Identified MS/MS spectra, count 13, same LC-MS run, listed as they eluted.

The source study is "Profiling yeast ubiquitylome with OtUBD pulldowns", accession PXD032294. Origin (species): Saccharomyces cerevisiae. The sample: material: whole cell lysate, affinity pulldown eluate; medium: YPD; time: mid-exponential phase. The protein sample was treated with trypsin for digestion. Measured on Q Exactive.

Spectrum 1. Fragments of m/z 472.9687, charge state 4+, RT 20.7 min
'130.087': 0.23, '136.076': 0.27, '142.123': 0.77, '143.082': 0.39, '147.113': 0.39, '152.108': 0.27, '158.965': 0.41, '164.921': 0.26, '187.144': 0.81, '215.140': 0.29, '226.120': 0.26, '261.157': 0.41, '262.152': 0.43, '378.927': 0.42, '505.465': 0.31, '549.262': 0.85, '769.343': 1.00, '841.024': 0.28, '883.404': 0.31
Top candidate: LTSTHQSNHNGYSNSNK (good, 90%)
Mods: none; Formula: C76H117N27O30; Monoisotopic mass: 1887.8460 Da; Matched intensity: 55%; Bonds covered: 6 of 16; Source protein: Protein LDB19 (LDB19, Q12502)
Assignments: 130.087 is y1-NH3+; 136.076 is imm Y; 147.113 is y1+; 187.144 is a2+; 215.140 is b2+; 261.157 is y2+; 549.262 is y5+; 769.343 is y7+; 883.404 is y8+

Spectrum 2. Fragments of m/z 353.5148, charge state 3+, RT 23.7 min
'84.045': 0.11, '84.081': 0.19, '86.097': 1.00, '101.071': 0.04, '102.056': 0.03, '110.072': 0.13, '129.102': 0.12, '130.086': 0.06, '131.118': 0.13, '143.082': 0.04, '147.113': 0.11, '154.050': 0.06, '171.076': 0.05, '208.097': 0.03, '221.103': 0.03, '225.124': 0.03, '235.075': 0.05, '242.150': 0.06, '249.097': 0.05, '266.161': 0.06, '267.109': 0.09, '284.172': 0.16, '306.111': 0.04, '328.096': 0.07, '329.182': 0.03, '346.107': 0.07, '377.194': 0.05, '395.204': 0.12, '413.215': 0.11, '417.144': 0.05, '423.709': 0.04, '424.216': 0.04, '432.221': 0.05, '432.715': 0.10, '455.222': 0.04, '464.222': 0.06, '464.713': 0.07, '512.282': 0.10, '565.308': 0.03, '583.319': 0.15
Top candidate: LQSM[+15.9949]AVEHK (firm, 99%)
Mods: oxidation on M4; Formula: C44H75N13O15S; Monoisotopic mass: 1057.5226 Da; Matched intensity: 77%; Bonds covered: 7 of 8; Source protein: Bifunctional purine biosynthetic protein ADE5,7 (ADE57, P07244)
Assignments: 84.045 is imm E-H2O; 84.081 is imm K-NH3; 86.097 is imm L/I; 101.071 is imm Q; 102.056 is imm E; 110.072 is imm H; 129.102 is y1-H2O+; 130.086 is y1-NH3+; 147.113 is y1+; 225.124 is b2-NH3+; 235.075 is int(SM[+15.9949]); 242.150 is b2+; 249.097 is int(EH-H2O); 266.161 is y2-H2O+; 267.109 is int(EH); 284.172 is y2+; 306.111 is int(SM[+15.9949]A); 329.182 is b3+; 395.204 is y3-H2O+; 413.215 is y3+; 464.222 is y8-H2O++; 464.713 is y8-NH3++; 512.282 is y4+; 565.308 is y5-H2O+; 583.319 is y5+

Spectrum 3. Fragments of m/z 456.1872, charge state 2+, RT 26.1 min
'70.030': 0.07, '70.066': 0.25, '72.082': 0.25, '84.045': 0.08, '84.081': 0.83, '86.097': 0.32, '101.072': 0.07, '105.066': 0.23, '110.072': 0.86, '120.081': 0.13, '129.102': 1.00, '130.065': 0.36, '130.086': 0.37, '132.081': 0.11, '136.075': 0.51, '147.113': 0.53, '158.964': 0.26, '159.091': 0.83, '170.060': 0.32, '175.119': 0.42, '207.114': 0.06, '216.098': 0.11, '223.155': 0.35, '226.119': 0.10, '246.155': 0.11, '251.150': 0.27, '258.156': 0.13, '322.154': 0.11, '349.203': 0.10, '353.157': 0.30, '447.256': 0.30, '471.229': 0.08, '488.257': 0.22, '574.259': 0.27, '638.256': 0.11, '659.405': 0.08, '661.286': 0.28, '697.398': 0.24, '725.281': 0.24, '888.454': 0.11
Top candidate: WSSNDM[+15.9949]R (firm, 98%)
Mods: oxidation on M6; Formula: C36H54N12O14S; Monoisotopic mass: 910.3603 Da; Matched intensity: 21%; Bonds covered: 4 of 6; Source protein: Clathrin coat assembly protein AP180B (YAP1802, P53309)
Assignments: 159.091 is imm W; 175.119 is y1+; 258.156 is y2-CH4SO+; 322.154 is y2+; 574.259 is y5-CH4SO+; 638.256 is y5+; 661.286 is y6-CH4SO+; 725.281 is y6+

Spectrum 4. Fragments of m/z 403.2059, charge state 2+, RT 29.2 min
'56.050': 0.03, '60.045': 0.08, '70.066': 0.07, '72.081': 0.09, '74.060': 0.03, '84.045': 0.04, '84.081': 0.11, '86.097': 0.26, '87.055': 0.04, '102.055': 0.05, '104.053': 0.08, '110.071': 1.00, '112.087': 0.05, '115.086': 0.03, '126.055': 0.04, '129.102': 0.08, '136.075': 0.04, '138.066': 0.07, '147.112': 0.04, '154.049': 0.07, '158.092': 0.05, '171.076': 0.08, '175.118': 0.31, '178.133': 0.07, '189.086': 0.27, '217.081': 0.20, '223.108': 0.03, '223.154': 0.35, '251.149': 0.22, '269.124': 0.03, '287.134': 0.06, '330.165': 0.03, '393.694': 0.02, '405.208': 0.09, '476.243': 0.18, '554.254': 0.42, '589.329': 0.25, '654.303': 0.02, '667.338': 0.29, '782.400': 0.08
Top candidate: SELATER (firm, 99%)
Mods: none; Formula: C32H56N10O14; Monoisotopic mass: 804.3977 Da; Matched intensity: 36%; Bonds covered: 4 of 6; Source protein: High-affinity nicotinic acid transporter (TNA1, P53322)
Assignments: 60.045 is a1+; 74.060 is imm T; 84.045 is imm E-H2O; 86.097 is imm L/I; 102.055 is imm E; 112.087 is imm R-NH3; 158.092 is y1-NH3+; 175.118 is y1+; 189.086 is a2+; 217.081 is b2+; 287.134 is y2-NH3+; 330.165 is b3+; 405.208 is y3+; 476.243 is y4+; 589.329 is y5+

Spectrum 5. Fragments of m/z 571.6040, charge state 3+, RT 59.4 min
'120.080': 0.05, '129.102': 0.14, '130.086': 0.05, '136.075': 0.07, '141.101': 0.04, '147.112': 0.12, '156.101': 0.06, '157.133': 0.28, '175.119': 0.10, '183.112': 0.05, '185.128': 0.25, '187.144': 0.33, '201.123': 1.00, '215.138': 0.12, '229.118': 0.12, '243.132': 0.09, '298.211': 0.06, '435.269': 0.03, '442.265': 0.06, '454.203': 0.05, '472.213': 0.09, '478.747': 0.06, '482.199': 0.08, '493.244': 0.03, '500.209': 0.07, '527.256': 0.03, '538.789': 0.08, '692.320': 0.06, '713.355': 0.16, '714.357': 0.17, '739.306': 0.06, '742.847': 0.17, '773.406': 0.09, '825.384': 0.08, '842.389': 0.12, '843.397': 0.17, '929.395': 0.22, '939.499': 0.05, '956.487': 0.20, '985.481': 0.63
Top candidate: DITSSSHPDSNHFIR (firm, 99%)
Mods: none; Formula: C72H109N23O26; Monoisotopic mass: 1711.7914 Da; Matched intensity: 48%; Bonds covered: 6 of 14; Source protein: U1 SNP1-associating protein 1 (USA1, Q03714)
Assignments: 120.080 is imm F; 175.119 is y1+; 187.144 is int(IT-CO); 201.123 is a2+; 215.138 is int(IT); 229.118 is b2+; 435.269 is y3+; 493.244 is y8++; 692.320 is y12++; 742.847 is y13++; 773.406 is y6+; 985.481 is y8+

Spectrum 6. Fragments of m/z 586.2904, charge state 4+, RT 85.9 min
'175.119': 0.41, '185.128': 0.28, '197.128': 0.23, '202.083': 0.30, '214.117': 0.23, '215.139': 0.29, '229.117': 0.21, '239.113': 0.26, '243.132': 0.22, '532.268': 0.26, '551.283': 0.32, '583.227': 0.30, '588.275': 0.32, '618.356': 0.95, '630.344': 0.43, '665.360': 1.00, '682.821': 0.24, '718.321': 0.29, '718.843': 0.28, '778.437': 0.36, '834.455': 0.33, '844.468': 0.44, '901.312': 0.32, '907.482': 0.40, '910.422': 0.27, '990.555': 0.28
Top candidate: ALTHLELEAADDDDSKQLTTR (good, 90%)
Mods: none; Formula: C97H160N28O39; Monoisotopic mass: 2341.1397 Da; Matched intensity: 53%; Bonds covered: 8 of 20; Source protein: 2-(3-amino-3-carboxypropyl)histidine synthase subunit 2 (DPH2, P32461)
Assignments: 175.119 is y1+; 185.128 is b2+; 197.128 is int(LT-H2O); 215.139 is int(LT); 239.113 is int(TH); 243.132 is int(LE); 532.268 is y9++; 618.356 is y5+; 665.360 is b6+; 682.821 is y12++; 778.437 is b7+; 907.482 is b8+

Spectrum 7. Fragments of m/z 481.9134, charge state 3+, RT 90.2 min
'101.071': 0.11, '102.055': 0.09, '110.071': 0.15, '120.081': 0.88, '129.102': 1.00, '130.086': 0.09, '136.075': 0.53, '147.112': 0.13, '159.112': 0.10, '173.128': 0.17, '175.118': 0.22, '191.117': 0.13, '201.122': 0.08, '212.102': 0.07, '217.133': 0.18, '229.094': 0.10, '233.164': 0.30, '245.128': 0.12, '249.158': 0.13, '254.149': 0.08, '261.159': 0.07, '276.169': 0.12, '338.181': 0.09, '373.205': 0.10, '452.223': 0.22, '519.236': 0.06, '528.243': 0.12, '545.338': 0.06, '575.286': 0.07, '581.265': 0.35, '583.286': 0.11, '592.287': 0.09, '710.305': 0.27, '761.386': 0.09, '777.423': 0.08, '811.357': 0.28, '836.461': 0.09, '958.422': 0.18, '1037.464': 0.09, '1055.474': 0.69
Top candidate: LFKPFTEENYR (firm, 99%)
Mods: none; Formula: C68H98N16O19; Monoisotopic mass: 1442.7194 Da; Matched intensity: 64%; Bonds covered: 9 of 10; Source protein: E3 ubiquitin-protein ligase UBR1 (UBR1, P19812)
Assignments: 102.055 is imm E; 120.081 is imm F; 136.075 is imm Y; 175.118 is y1+; 217.133 is int(PF-CO); 233.164 is a2+; 245.128 is int(PF); 261.159 is b2+; 276.169 is int(FK); 338.181 is y2+; 452.223 is y3+; 519.236 is y8-H2O++; 528.243 is y8++; 581.265 is y4+; 583.286 is y9-H2O++; 592.287 is y9++; 710.305 is y5+; 811.357 is y6+; 958.422 is y7+; 1037.464 is y8-H2O+; 1055.474 is y8+

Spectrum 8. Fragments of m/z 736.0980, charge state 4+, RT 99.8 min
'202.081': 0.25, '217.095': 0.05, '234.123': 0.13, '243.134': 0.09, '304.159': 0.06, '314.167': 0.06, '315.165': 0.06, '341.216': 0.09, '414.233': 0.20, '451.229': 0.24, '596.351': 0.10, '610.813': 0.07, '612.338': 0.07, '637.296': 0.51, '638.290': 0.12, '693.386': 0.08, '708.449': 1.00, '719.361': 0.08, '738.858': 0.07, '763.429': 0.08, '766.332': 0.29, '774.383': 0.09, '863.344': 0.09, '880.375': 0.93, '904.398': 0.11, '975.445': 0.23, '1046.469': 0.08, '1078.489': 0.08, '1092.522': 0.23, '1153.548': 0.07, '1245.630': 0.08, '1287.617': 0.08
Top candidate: KVGEPTTEETKEFAEASNINEGEFER (good, 90%)
Mods: none; Formula: C125H193N33O49; Monoisotopic mass: 2940.3625 Da; Matched intensity: 53%; Bonds covered: 9 of 25; Source protein: Peroxisomal membrane protein PEX30 (PEX30, Q06169)
Assignments: 202.081 is int(SN); 304.159 is y2+; 315.165 is int(SNI); 414.233 is b4+; 451.229 is y3+; 612.338 is b6+; 637.296 is y5+; 738.858 is b13++; 766.332 is y6+; 774.383 is b14++; 863.344 is y7-NH3+; 880.375 is y7+; 975.445 is y8-H2O+

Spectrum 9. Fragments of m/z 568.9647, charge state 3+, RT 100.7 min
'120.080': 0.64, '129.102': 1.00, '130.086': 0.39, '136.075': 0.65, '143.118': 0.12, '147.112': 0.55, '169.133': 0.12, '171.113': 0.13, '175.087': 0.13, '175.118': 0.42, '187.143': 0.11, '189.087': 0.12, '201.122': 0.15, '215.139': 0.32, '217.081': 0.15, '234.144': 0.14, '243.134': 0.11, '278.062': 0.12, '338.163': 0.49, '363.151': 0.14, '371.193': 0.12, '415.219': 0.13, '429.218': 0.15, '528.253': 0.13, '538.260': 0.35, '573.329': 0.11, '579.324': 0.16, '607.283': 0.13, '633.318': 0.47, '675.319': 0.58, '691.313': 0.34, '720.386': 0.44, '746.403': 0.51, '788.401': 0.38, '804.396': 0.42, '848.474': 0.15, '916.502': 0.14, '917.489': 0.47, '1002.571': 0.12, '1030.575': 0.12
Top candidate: AGRNEYILLHEFSR (firm, 99%)
Mods: none; Formula: C76H117N23O22; Monoisotopic mass: 1703.8744 Da; Matched intensity: 43%; Bonds covered: 7 of 13; Source protein: DNA polymerase alpha catalytic subunit A (POL1, P13382)
Assignments: 120.080 is imm F; 136.075 is imm Y; 175.118 is y1+; 338.163 is y5++; 528.253 is b5+; 538.260 is y4+; 675.319 is y5+; 691.313 is b6+; 788.401 is y6+; 804.396 is b7+; 917.489 is b8+

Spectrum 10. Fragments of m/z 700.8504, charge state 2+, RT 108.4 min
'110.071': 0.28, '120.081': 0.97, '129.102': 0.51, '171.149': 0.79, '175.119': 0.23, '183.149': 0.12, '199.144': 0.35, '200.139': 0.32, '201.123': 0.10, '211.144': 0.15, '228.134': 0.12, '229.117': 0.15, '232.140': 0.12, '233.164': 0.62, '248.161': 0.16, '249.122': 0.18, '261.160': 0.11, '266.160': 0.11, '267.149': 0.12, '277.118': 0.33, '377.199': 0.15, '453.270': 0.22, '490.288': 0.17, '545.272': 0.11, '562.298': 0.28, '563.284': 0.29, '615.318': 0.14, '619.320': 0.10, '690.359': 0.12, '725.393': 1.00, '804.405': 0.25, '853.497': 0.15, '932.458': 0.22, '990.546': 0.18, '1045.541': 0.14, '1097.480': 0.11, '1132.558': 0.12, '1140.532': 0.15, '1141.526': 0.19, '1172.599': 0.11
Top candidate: GNPSLQNALEMAR (good, 90%)
Mods: none; Formula: C57H97N19O20S; Monoisotopic mass: 1399.6878 Da; Matched intensity: 15%; Bonds covered: 9 of 12; Source protein: General transcription and DNA repair factor IIH subunit SSL1 (SSL1, Q04673)
Assignments: 175.119 is y1+; 377.199 is y3+; 615.318 is y11++; 619.320 is y5+; 690.359 is y6+; 804.405 is y7+; 932.458 is y8+; 1045.541 is y9+; 1132.558 is y10+

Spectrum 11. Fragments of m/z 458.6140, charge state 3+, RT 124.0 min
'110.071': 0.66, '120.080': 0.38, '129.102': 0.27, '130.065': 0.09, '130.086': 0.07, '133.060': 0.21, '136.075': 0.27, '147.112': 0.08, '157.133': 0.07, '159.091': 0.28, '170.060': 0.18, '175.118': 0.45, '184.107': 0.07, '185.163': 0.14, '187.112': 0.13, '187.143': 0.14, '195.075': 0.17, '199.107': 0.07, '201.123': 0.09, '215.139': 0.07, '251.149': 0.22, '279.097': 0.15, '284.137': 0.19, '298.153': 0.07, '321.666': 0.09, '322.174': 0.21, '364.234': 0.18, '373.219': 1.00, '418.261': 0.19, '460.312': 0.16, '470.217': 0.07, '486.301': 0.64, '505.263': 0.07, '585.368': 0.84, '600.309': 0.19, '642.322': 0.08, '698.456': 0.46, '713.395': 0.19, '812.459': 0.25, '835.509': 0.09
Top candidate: NPTLLHIVLPTR (firm, 99%)
Mods: none; Formula: C63H108N18O16; Monoisotopic mass: 1372.8191 Da; Matched intensity: 58%; Bonds covered: 6 of 11; Source protein: Alcohol O-acetyltransferase 1 (ATF1, P40353)
Assignments: 110.071 is imm H; 175.118 is y1+; 184.107 is a2+; 187.112 is y3++; 187.143 is int(TL-CO); 195.075 is b2-NH3+; 199.107 is int(PT); 215.139 is int(TL); 251.149 is int(LH); 364.234 is int(LLH); 373.219 is y3+; 418.261 is y7++; 486.301 is y4+; 585.368 is y5+; 698.456 is y6+; 835.509 is y7+

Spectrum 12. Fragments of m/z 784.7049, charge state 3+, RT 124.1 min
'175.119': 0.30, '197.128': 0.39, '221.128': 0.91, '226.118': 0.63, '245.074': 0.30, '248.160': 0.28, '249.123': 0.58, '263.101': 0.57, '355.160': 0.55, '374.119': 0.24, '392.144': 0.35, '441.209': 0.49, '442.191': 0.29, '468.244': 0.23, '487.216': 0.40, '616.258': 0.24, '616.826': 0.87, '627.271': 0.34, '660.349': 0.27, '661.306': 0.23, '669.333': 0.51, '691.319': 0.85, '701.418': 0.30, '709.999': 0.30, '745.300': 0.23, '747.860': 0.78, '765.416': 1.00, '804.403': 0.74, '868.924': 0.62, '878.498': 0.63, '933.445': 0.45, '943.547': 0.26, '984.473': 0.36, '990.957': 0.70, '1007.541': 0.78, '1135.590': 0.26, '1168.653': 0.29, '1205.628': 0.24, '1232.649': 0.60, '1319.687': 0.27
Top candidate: [-17.0265]-QIFDEELIKQEDEEYRER (firm, 99%)
Mods: cyclisation to pyroglutamate on the N-terminus; Formula: C102H154N26O38; Monoisotopic mass: 2351.0917 Da; Matched intensity: 43%; Bonds covered: 10 of 17; Source protein: General amino acid permease AGP1 (AGP1, P25376)
Assignments: 175.119 is y1+; 197.128 is a2+; 355.160 is b3-NH3+; 374.119 is int(DEE); 392.144 is int(FDE); 441.209 is y6++; 487.216 is b4+; 616.258 is b5+; 627.271 is y9++; 691.319 is y10++; 709.999 is y16+++; 745.300 is b6+; 747.860 is y11++; 804.403 is y12++; 868.924 is y13++; 933.445 is y14++; 990.957 is y15++

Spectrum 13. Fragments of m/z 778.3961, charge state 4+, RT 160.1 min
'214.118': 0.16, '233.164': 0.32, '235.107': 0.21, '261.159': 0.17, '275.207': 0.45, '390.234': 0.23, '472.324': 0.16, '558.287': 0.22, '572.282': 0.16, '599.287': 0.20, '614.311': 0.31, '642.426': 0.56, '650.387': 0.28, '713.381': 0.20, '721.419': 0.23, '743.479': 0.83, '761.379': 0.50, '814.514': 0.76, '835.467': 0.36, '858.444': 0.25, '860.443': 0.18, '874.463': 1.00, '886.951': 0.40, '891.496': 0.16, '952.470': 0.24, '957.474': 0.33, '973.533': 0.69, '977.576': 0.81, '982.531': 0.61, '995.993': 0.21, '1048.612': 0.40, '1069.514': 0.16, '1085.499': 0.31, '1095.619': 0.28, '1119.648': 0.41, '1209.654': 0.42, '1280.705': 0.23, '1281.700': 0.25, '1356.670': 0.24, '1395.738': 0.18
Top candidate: FIGKEDALVFSMGYGTNANLFNAFLDKK (firm, 99%)
Mods: none; Formula: C144H216N34O41S; Monoisotopic mass: 3109.5583 Da; Matched intensity: 55%; Bonds covered: 17 of 27; Source protein: Serine palmitoyltransferase 2 (LCB2, P40970)
Assignments: 233.164 is a2+; 235.107 is int(FS); 261.159 is b2+; 275.207 is y2+; 390.234 is y3+; 558.287 is b5-NH3+; 650.387 is y5+; 721.419 is y6+; 761.379 is b7+; 835.467 is y7+; 858.444 is y15++; 874.463 is b8+; 886.951 is y16++; 952.470 is y17++; 973.533 is b9+; 982.531 is y8+; 995.993 is y18++; 1069.514 is y19++; 1095.619 is y9+; 1209.654 is y10+; 1280.705 is y11+; 1281.700 is y11+ isotope